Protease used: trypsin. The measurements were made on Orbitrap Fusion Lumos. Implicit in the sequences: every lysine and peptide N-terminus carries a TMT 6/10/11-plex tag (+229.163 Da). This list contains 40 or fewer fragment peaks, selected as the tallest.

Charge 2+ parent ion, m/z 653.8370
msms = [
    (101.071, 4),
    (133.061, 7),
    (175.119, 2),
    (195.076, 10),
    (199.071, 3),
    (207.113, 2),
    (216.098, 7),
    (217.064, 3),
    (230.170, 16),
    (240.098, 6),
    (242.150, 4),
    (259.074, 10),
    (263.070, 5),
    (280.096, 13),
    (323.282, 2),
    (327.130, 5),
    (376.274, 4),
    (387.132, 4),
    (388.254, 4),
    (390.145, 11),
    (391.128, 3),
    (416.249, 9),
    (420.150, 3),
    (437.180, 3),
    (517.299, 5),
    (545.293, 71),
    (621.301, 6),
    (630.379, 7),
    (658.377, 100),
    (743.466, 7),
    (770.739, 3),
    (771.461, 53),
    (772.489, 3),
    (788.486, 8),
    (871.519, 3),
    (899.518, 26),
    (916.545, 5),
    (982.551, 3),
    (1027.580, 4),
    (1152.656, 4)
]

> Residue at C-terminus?
N = asparagine.

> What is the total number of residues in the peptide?
Residue count: 8.

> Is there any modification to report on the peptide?
The answer is yes: oxidation on M7.

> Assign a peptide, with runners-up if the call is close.
WELLQQM(ox)N
Reliability: secure, 99%

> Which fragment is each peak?
101.071	immonium Q
133.061	y1
216.098	y2-CH4SO
230.170	cleaved tag
242.150	internal LQ
263.070	y2-NH3
280.096	y2
388.254	a1
390.145	y3-H2O
391.128	y3-NH3
416.249	b1
517.299	a2
545.293	b2
630.379	a3
658.377	b3
743.466	a4
771.461	b4
871.519	a5
899.518	b5
1027.580	b6

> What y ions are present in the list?
y1 and y2.